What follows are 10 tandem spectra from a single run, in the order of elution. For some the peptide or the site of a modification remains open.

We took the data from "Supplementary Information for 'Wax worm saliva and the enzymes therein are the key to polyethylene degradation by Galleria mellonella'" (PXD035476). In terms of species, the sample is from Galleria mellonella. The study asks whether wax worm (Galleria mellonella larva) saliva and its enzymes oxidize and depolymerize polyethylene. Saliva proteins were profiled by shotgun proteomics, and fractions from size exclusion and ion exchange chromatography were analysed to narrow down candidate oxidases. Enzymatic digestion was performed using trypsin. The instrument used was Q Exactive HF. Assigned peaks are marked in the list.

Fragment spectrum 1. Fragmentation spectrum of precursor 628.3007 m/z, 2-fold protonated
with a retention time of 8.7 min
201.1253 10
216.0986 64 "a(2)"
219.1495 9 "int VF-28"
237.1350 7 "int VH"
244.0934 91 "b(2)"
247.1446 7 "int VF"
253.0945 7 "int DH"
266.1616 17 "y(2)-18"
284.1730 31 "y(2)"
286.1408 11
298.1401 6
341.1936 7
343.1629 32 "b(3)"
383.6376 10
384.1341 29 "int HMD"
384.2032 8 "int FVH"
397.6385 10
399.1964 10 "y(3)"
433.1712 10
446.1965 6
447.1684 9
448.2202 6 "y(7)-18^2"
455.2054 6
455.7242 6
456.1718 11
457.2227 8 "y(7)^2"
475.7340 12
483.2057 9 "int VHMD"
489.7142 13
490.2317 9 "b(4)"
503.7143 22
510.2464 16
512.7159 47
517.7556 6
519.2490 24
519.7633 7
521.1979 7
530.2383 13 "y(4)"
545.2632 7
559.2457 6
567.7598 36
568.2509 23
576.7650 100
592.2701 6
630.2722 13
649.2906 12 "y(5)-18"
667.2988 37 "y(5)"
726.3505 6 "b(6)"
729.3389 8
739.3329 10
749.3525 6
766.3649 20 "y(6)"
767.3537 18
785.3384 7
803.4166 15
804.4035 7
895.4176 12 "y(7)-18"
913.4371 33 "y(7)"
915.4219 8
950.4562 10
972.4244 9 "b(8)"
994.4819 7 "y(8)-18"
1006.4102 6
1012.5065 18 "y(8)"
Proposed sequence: [Carbamidomethyl]-GEVFVHMDHK
Assignment confidence: 50%
Close rivals: GE[Carbamidomethyl]VFVHMDHK (25%); something else (25%)

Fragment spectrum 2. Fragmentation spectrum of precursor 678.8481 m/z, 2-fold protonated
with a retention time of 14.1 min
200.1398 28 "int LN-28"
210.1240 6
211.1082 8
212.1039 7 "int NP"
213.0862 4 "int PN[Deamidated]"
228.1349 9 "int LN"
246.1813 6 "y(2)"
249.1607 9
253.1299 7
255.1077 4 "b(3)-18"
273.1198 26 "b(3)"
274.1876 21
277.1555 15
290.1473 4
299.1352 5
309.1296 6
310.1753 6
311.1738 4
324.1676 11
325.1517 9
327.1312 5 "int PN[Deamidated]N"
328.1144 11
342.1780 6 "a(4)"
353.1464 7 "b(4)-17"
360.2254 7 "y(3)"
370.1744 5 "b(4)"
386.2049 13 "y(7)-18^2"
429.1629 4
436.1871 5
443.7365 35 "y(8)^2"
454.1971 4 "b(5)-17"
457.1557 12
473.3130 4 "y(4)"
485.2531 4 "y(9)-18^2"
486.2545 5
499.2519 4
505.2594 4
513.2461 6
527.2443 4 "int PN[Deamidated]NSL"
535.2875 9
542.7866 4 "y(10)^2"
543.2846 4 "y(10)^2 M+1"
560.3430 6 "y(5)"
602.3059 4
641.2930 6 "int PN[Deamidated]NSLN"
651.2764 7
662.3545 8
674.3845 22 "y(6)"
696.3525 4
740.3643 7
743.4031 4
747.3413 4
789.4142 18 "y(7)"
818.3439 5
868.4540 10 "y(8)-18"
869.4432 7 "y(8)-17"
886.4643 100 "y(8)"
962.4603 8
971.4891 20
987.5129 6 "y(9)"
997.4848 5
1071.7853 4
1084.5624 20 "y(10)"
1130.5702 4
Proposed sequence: TGNPTPN[Deamidated]NSLNVK
Assignment confidence: 85%
Close rivals: something else (15%)
Mods: deamidation on N7; Chemical formula: C56H93N17O22; Cleavages seen: 9 of 12; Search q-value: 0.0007; From protein: Carboxylic ester hydrolase (LOC113510374, A0ABM3MJ07); Species: Galleria mellonella; Order not fixed by the main ion series: T1-N3, V12-K13

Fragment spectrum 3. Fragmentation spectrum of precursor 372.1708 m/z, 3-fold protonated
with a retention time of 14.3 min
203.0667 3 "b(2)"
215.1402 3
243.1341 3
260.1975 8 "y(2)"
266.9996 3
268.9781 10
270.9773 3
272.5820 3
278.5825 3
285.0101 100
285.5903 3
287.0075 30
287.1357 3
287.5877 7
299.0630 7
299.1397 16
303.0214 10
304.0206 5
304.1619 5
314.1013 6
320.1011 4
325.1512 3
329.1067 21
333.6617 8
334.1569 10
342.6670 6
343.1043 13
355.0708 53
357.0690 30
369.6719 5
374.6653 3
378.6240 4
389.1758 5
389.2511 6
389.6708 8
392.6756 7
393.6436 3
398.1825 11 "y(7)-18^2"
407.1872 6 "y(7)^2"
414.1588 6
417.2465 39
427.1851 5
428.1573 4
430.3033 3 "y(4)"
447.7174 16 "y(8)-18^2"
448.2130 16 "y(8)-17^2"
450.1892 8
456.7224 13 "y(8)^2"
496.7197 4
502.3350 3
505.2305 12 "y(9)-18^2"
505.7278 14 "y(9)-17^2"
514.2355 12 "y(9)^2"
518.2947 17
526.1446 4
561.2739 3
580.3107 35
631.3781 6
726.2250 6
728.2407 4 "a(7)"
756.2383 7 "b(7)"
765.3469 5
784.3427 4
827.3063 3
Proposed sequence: SDVESEAVIK, carrying a calcium ion in place of two protons (+37.947 Da) at an undetermined site
Assignment confidence: 90%
Close rivals: none found
From protein: Arylphorin-like (LOC113516215, A0ABM3N0F0); Species: Galleria mellonella

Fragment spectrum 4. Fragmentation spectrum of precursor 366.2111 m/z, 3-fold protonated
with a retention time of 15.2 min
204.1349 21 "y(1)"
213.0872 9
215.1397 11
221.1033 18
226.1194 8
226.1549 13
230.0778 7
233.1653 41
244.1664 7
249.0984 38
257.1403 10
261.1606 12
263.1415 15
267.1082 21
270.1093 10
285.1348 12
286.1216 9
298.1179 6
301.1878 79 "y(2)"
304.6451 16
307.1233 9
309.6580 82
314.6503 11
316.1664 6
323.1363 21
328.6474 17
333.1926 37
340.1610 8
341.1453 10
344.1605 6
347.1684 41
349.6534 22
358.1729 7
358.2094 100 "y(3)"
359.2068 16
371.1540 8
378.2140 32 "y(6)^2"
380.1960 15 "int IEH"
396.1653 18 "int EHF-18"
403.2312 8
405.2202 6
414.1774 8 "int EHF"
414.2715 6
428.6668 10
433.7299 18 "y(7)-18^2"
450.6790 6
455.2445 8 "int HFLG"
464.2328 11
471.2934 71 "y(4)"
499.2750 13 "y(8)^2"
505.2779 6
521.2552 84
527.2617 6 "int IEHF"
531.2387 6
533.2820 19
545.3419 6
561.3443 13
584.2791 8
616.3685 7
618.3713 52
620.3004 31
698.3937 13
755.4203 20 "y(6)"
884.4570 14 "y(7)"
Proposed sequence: VIEHFLGPK[Carbamidomethyl]
Assignment confidence: 65%
Close rivals: VIEH[Carbamidomethyl]FLGPK (5%); something else (30%)

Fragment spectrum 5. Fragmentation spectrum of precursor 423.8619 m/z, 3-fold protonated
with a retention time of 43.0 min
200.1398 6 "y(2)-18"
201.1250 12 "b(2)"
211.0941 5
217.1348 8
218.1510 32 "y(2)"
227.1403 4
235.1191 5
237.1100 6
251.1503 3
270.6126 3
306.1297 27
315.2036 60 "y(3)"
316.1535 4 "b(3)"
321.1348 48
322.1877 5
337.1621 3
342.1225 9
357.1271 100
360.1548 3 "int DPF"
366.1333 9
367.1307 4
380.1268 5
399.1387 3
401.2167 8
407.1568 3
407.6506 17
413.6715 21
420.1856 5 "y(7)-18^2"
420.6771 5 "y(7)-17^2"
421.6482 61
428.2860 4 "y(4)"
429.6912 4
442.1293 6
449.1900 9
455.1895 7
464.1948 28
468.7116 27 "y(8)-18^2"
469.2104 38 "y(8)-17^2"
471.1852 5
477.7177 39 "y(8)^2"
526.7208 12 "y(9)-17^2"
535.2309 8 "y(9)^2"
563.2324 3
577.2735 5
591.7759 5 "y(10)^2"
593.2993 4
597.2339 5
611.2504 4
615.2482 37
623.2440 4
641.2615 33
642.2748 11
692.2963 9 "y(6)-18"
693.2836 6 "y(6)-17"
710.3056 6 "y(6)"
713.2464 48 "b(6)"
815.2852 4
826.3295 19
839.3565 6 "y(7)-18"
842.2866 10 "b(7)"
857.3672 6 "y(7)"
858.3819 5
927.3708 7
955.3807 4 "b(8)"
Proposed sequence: SLDPFDEIPAK, carrying a calcium ion in place of two protons (+37.947 Da) at an undetermined site
Assignment confidence: 90%
Close rivals: none found

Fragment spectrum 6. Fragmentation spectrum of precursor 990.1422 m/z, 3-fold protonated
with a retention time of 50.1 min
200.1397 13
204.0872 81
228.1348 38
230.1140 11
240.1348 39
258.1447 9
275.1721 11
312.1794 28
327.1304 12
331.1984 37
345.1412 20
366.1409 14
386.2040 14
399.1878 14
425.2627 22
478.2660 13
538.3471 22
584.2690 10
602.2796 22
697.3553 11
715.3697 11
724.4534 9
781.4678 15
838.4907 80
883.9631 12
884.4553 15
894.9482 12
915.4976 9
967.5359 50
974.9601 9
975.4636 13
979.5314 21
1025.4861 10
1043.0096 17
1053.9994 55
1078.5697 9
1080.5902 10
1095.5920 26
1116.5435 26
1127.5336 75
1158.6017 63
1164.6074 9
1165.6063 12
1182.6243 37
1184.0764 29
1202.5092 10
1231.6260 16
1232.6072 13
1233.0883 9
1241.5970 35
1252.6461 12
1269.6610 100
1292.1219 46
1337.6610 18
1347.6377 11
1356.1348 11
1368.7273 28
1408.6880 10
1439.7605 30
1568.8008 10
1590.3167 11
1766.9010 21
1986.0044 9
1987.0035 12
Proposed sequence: not identified

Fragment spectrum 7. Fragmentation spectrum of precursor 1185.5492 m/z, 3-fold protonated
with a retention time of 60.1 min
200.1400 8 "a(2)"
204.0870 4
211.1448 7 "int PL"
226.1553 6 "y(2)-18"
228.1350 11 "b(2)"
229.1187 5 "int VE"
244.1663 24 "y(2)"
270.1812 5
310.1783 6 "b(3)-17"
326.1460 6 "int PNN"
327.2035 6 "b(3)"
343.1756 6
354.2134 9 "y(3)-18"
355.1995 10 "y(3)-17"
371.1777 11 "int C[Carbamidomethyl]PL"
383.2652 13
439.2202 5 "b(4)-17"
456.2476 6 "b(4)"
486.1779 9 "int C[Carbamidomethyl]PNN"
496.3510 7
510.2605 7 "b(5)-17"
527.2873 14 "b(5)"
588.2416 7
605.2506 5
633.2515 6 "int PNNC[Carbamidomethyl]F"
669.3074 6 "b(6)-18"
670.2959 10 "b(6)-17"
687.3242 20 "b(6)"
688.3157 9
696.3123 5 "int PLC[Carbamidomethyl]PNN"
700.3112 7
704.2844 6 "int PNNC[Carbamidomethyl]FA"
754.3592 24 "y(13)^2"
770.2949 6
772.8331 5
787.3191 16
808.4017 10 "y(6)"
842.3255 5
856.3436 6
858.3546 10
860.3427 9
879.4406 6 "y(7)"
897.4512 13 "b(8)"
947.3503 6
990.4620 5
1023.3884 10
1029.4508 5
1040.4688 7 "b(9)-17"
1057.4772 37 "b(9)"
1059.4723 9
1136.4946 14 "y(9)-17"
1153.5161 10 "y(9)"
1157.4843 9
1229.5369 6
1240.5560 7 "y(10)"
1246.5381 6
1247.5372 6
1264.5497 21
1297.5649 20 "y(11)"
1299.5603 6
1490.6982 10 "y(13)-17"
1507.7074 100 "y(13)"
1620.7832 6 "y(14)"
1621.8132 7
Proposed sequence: QVVEAC[Carbamidomethyl]PLC[Carbamidomethyl]PNNC[Carbamidomethyl]FATAIPIGSC[Carbamidomethyl]NAC[Carbamidomethyl]YLQPK at M+2
Assignment confidence: 80%
Close rivals: QVVEAC[Carbamidomethyl]PLC[Carbamidomethyl]PNN[Deamidated]C[Carbamidomethyl]FATAIPIGSC[Carbamidomethyl]NAC[Carbamidomethyl]YLQPK at M+1 (10%); QVVEAC[Carbamidomethyl]PLC[Carbamidomethyl]PN[Deamidated]NC[Carbamidomethyl]FATAIPIGSC[Carbamidomethyl]NAC[Carbamidomethyl]YLQPK at M+1 (10%)
From protein: Uncharacterized protein LOC113509639 isoform X1 (LOC113509639, A0A6J1WFP6); Species: Galleria mellonella

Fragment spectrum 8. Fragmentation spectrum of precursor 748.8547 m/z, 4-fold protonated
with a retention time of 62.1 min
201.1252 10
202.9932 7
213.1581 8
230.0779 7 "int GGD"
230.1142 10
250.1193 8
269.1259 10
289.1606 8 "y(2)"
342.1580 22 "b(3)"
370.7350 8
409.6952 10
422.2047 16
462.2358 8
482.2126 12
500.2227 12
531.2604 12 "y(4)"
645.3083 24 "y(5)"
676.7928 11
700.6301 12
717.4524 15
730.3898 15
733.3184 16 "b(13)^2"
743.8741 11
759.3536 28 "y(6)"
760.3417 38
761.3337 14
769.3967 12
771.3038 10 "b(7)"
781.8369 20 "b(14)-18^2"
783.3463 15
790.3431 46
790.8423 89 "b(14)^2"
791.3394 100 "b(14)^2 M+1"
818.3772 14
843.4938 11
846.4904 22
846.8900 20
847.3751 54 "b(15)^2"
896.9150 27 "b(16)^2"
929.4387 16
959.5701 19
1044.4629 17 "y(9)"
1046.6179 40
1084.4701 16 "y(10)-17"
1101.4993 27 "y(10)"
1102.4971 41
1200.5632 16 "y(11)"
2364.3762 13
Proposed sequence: GHFENGETIHN[Deamidated]DLDIVVGGDLNNNQNR
Assignment confidence: 70%
Close rivals: GHFEN[Deamidated]GETIHNDLDIVVGGDLNNNQNR (15%); something else (15%)

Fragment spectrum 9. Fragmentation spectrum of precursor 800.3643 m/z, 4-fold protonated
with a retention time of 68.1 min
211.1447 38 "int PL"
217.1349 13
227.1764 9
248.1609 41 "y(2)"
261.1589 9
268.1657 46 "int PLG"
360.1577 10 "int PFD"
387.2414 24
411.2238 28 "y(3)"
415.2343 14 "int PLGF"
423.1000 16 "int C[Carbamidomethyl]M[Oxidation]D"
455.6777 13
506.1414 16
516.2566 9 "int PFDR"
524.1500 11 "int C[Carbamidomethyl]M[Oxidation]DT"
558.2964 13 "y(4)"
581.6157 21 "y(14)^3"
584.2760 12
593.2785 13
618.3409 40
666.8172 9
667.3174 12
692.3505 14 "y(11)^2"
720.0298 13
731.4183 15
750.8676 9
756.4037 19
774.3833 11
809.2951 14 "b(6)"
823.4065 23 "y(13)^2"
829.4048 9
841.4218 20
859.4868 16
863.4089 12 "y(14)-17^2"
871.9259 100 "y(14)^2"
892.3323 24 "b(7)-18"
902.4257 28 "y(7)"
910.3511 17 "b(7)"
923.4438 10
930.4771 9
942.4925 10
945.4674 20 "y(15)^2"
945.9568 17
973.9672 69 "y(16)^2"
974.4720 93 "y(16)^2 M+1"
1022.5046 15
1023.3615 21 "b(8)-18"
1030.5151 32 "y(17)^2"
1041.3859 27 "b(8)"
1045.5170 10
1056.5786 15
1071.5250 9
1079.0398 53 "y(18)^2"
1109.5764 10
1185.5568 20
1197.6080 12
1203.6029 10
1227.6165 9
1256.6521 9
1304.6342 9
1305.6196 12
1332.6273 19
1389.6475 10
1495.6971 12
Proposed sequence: WTVC[Carbamidomethyl]M[Oxidation]DTMPLGFPFDRPIDETNFYTK at M+1
Assignment confidence: 85%
Close rivals: something else (15%)
Mods: carbamidomethylation on C4 and oxidation on M5; Chemical formula: C145H209N33O43S3; Cleavages seen: 13 of 25; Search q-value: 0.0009; Order not fixed by the main ion series: W1-D6, F14-D15, R16-D19, E20-N22, T25-K26

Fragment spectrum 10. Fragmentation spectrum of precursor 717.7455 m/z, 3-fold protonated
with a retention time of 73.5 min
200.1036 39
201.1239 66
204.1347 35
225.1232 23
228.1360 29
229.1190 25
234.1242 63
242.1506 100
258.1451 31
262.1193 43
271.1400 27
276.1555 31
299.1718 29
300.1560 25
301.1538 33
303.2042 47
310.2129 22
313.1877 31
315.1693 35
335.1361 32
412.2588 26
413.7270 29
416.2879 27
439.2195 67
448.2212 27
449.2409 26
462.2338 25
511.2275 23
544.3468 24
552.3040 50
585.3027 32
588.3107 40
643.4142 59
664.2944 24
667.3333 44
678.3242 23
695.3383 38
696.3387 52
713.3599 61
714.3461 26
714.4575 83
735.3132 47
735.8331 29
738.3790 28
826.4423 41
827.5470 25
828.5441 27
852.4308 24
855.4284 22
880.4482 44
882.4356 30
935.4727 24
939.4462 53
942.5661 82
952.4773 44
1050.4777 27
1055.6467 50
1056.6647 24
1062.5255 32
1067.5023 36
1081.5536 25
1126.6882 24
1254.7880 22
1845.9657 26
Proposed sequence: no confident match